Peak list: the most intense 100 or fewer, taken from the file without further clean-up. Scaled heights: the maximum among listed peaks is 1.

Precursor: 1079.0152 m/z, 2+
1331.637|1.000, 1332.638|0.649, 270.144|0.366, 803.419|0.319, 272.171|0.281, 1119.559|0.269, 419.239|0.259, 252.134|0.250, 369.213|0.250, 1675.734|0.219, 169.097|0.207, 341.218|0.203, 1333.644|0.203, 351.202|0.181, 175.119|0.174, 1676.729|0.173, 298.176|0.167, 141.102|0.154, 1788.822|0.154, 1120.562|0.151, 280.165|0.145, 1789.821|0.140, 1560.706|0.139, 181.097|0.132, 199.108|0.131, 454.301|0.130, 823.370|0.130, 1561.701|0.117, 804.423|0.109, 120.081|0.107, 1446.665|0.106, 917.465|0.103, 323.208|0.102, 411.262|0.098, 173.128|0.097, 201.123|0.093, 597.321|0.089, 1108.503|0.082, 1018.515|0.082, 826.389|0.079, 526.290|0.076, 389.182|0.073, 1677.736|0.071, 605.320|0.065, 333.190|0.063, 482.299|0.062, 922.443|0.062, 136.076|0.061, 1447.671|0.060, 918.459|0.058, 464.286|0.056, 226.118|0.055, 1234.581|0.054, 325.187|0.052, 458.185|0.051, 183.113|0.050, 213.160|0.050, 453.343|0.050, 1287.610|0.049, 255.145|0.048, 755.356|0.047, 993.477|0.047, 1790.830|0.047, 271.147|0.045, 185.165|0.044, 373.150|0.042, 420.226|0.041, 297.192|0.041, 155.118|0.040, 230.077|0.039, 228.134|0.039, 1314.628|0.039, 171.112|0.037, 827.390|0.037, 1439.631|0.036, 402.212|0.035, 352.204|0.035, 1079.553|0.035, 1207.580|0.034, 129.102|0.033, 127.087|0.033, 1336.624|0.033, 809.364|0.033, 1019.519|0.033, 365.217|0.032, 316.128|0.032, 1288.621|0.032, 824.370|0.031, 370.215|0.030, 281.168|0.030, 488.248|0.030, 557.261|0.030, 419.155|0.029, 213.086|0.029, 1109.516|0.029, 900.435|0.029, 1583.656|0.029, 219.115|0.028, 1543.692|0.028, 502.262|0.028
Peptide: APTVLDNDPDTTNPTWFPR
ID confidence: 99%
PTMs: none | Error: -0.7 ppm | Bonds covered: 16 of 18 | Organism: Salpingoeca rosetta | Observed mass: 2156.016 Da
Marked peaks: 120.081 = imm F, 141.102 = a2, 169.097 = b2, 171.112 = internal PT-CO, 173.128 = internal TV-CO, 175.119 = y1, 181.097 = internal PT-H2O, 183.113 = internal TV-H2O, 185.165 = internal VL-CO, 199.108 = internal PT, 201.123 = internal TV, 213.086 = internal DP, 213.160 = internal VL, 230.077 = internal DN, 252.134 = b3-H2O, 255.145 = y2-NH3, 270.144 = b3, 271.147 = b3+i, 272.171 = y2, 280.165 = internal PTV-H2O, 281.168 = internal PTV-H2O+i, 298.176 = internal PTV, 341.218 = a4, 351.202 = b4-H2O, 352.204 = b4-H2O+i, 369.213 = b4, 370.215 = b4+i, 402.212 = y3-NH3, 411.262 = internal PTVL, 419.239 = y3, 454.301 = a5, 458.185 = internal LDND, 464.286 = b5-H2O, 482.299 = b5, 526.290 = internal PTVLD, 597.321 = b6, 605.320 = y4, 803.419 = y6, 804.423 = y6+i, 809.364 = b8-NH3, 826.389 = b8, 827.390 = b8+i, 900.435 = y7-NH3, 917.465 = y7, 1018.515 = y8, 1019.519 = y8+i, 1119.559 = y9, 1120.562 = y9+i, 1234.581 = y10, 1331.637 = y11, 1332.638 = y11+i, 1333.644 = y11+2i, 1446.665 = y12, 1447.671 = y12+i, 1543.692 = y13-NH3, 1560.706 = y13, 1561.701 = y13+i, 1675.734 = y14, 1676.729 = y14+i, 1677.736 = y14+2i, 1788.822 = y15, 1789.821 = y15+i, 1790.830 = y15+2i

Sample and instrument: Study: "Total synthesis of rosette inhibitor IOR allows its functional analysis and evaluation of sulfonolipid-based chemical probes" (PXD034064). The proteins had been digested by trypsin.